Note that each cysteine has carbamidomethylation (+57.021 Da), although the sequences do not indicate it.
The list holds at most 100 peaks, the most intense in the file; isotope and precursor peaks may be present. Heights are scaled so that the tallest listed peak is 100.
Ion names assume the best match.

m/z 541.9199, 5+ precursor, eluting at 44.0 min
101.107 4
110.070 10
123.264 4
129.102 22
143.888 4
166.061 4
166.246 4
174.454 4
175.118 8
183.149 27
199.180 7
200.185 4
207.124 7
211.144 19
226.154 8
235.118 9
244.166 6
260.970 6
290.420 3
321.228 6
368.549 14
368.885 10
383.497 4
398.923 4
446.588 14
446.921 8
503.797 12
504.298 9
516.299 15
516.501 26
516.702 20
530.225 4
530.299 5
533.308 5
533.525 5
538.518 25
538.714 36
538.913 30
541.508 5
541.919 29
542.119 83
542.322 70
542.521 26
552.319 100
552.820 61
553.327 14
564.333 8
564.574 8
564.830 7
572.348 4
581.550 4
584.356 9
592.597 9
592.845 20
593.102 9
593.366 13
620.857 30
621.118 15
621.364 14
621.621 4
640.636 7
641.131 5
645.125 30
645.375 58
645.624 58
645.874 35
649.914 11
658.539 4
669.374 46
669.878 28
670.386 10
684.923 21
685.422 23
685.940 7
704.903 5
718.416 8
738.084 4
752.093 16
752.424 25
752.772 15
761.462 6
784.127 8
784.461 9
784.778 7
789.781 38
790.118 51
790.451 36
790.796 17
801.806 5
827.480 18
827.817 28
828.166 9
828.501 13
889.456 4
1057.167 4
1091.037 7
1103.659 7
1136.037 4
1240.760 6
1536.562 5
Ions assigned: 552.319 is y(9) 2+ | 542.119 is precursor 5+ isotope | 542.322 is precursor 5+ 2nd isotope | 552.820 is y(9) 2+ isotope | 790.118 is y(21) 3+ isotope | 669.374 is y(11) 2+ | 789.781 is y(21) 3+ | 790.451 is y(21) 3+ 2nd isotope | 538.714 is precursor-NH3 5+ isotope | 620.857 is y(10) 2+ | 538.913 is precursor-NH3 5+ 2nd isotope | 541.919 is precursor 5+ | 827.817 is y(22) 3+ isotope | 669.878 is y(11) 2+ isotope | 542.521 is precursor 5+ 3rd isotope | 516.501 is y(23) 5+ isotope | 538.518 is precursor-NH3 5+ | 752.424 is y(13)-H2O 2+ | 685.422 is b(13) 2+ isotope | 684.923 is b(13) 2+ | 516.702 is y(23) 5+ 2nd isotope | 827.480 is y(22) 3+ | 752.093 is y(20) 3+ | 516.299 is y(23) 5+ | 368.549 is y(9) 3+ | 446.588 is y(11) 3+ | 593.366 is b(6)-NH3 | 503.797 is y(8) 2+ | 368.885 is y(9) 3+ isotope | 110.070 is Imm-H | 670.386 is y(11) 2+ 2nd isotope | 504.298 is y(8) 2+ isotope | 584.356 is b(11)-NH3 2+ | 175.118 is y(1) | 226.154 is b(2) | 446.921 is y(11) 3+ isotope | 718.416 is y(19) 3+ | 321.228 is b(3)-H2O | 704.903 is y(12) 2+ | 101.107 is a(1)
ID: KPLLTGRFGLTLAPHPFNITISRR - 90%
Mods: none | Molecular formula: C125H205N37O30 | Calculated monoisotopic mass: 2704.5653 Da | Precursor error: -0.8 ppm | Protein match: Cytochrome P450 2U1 (CYP2U1, Q7Z449) | Protein's organism: Homo sapiens | Observed mass: 2704.563 Da

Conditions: The sample analysed here came from Homo sapiens. Digest: trypsin. Tandem mass spectra were obtained by HCD.